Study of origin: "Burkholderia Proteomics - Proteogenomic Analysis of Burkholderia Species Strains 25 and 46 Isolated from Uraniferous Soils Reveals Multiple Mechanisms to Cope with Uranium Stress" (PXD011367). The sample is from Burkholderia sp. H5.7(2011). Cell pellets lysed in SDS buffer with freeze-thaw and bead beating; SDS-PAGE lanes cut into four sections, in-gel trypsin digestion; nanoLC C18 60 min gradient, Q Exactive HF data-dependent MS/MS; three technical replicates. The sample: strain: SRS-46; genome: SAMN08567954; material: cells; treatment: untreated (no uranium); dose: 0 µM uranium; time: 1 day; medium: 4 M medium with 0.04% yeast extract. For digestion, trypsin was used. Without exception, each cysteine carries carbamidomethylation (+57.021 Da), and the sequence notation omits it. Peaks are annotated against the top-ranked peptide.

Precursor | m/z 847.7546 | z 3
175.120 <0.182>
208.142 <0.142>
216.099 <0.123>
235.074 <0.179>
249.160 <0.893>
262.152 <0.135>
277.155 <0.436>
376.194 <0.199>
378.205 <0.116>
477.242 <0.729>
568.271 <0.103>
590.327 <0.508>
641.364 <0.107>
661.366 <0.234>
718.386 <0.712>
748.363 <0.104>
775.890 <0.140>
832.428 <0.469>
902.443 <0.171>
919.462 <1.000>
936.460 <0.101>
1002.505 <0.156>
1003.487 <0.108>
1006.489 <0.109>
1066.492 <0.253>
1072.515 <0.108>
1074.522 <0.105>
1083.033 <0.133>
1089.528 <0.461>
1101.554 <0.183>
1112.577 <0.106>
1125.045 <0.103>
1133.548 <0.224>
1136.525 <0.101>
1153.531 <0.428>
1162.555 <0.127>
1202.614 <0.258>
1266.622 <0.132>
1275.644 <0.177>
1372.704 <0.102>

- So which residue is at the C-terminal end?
  Arginine (R).

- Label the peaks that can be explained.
  175.120 y1+, 216.099 TN internal, 235.074 SM(ox) internal, 249.160 a2+, 262.152 y2+, 277.155 b2+, 376.194 y3+, 378.205 b3+, 477.242 y4+, 568.271 y11-H2O++, 590.327 y5+, 661.366 y6+, 718.386 y7+, 748.363 b7+, 832.428 y8+, 902.443 y9-NH3+, 919.462 y9+, 1002.505 y10-CH4SO+, 1066.492 y10+, 1074.522 b21-H2O++, 1089.528 y11-CH4SO+, 1153.531 y11+, 1162.555 b11+, 1202.614 y12-CH4SO+, 1266.622 y12+, 1275.644 b12+

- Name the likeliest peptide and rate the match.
  YLTNANAKNDGLLSM(ox)SNGAITNSR
Certainty: very high, 99%
Other candidates: nothing close

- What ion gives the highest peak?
  The ion y9+ accounts for m/z 919.462: the last 9 residues (SNGAITNSR), charge 1+.

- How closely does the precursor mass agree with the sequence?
  theoretical_mz=847.7502; error=+5.1 ppm.